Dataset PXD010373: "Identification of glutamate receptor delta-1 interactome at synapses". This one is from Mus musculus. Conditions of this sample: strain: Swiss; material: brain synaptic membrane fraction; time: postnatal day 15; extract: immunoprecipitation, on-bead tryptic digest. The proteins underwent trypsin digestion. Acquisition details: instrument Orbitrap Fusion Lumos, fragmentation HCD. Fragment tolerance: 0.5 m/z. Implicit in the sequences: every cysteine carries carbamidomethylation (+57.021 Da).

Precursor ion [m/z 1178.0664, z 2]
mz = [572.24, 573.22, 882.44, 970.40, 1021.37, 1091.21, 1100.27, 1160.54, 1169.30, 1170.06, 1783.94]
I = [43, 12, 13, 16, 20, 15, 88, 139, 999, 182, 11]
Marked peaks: 1021.37 [y10], 572.24 [b6], 1100.27 [b10 or y21++], 1169.30 [parent-H2O++], 573.22 [b6 13C]
Top candidate: RGVSGDREENSFSLNSSISSAR
Posterior probability: 60%
Next best: anything else (confidence 40%)